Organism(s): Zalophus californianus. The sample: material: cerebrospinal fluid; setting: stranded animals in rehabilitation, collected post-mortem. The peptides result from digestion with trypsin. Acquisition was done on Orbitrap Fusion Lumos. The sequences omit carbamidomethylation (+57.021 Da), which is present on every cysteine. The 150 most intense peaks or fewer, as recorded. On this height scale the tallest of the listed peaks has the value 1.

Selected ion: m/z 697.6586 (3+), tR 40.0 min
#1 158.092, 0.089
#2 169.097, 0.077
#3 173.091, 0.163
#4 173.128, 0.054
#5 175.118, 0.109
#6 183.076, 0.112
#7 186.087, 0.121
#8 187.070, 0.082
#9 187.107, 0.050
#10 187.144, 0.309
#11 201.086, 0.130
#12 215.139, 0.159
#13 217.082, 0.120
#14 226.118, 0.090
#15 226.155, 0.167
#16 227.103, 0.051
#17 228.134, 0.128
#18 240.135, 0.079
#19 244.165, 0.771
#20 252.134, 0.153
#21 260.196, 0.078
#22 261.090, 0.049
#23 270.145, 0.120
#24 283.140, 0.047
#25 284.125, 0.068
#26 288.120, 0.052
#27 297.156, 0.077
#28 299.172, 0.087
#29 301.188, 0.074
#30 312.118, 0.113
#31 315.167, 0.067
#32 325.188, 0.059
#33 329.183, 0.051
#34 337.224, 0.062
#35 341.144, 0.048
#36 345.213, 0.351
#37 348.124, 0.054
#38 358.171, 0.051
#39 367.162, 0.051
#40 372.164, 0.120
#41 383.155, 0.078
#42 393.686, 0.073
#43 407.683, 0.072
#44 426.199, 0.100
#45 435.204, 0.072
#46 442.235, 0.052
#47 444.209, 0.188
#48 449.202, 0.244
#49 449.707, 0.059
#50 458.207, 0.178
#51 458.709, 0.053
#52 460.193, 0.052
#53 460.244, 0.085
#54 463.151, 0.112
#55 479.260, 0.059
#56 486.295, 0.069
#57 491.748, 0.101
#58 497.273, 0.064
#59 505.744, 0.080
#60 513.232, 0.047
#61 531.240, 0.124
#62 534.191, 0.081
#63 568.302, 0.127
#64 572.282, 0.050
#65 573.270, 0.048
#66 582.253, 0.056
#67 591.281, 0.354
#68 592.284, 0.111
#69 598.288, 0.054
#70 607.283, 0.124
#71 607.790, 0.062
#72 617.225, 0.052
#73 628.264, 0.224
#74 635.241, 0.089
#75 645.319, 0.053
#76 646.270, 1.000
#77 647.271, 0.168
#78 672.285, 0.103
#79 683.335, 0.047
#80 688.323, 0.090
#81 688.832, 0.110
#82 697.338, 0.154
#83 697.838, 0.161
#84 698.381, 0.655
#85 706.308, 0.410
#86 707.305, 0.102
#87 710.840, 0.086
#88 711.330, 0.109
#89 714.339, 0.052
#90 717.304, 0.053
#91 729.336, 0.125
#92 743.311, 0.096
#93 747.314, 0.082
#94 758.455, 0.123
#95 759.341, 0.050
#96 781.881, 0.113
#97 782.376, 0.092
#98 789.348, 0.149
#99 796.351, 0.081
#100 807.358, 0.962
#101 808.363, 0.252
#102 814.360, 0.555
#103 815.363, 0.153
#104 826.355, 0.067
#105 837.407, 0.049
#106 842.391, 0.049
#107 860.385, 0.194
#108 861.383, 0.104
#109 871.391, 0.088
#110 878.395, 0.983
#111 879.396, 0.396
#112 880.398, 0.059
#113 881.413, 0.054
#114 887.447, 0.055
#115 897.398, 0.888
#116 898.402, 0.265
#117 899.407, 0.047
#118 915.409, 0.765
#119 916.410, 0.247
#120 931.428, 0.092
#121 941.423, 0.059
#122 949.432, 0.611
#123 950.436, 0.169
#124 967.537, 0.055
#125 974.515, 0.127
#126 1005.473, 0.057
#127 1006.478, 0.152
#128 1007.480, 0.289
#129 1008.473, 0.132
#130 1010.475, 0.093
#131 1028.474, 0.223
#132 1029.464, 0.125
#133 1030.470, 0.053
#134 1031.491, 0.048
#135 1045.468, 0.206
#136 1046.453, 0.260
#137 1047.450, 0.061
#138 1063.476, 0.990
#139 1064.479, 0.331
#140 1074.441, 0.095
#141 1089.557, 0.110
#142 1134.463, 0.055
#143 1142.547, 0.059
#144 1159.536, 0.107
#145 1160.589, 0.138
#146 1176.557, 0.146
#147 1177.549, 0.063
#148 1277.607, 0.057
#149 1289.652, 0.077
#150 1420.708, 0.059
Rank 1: ADKESDPATINAATDMDTPK
Confidence in the match: near certain
Other candidates: none
Modified residues: none
Molecular formula: C85H139N23O36S
Monoisotopic mass: 2089.9474 Da
Error: +3.1 ppm
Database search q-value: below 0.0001
From protein: Tenascin (TNC, A0A6P9EX31)
Location: 970-989
Organism: Zalophus californianus
Observed mass: 2089.954 Da
Assignments:
ion	m/z
y2 +PK	244.165
y3 +T	345.213
y4 +D	460.244
y5 +M	591.281
y6 +D	706.308
y7 +T	807.358
y8 +A	878.395
y9 +A	949.432
y10 +N	1063.476
y11 +I	1176.557
y12 +T	1277.607
y19(2+)	1010.475
b2 +AD	187.070
b3 +K	315.167
b4 +E	444.209
b5 +S	531.240
b6 +D	646.270
b7(2+) +P	372.164
b8 +A	814.360
b8(2+)	407.683
b9 +T	915.409
b9(2+)	458.207
b11 +IN	1142.547
b12(2+) +A	607.283
y2-H2O	226.155
y4-H2O	442.235
y5-H2O	573.270
y7-H2O	789.348
y8-H2O	860.385
y9-H2O	931.428
y10-H2O	1045.468
y10-NH3	1046.453
y11-NH3	1159.536
y14-H2O(2+)	714.339
b3-H2O	297.156
b4-H2O	426.199
b5-H2O	513.232
b6-H2O	628.264
b8-H2O	796.351
b9-H2O	897.398
b9-H2O(2+)	449.202
b10-H2O(2+)	505.744
b12-H2O(2+)	598.288
internal NA-CO	158.092
internal PA	169.097
internal AT	173.091
internal NA	186.087
internal TI-CO	187.144
internal TI	215.139
internal ES	217.082
internal IN	228.134
internal PAT-H2O	252.134
internal PAT	270.145
internal DPA	284.125
internal ATD	288.120
internal INA	299.172
internal TIN	329.183
internal TDM	348.124
internal NAAT	358.171
internal TDMD	463.151
internal PATIN	497.273
b9-H2O(2+) M+1	449.707
b9(2+) M+1	458.709
y5 M+1	592.284
b12(2+) M+1	607.790
b6 M+1	647.271
y6 M+1	707.305
y7 M+1	808.363
b8 M+1	815.363
y8-H2O M+1	861.383
y8 M+1	879.396
y8 M+2	880.398
b9-H2O M+1	898.402
b9-H2O M+2	899.407
b9 M+1	916.410
y9 M+1	950.436
y10-NH3 M+1	1047.450
y10 M+1	1064.479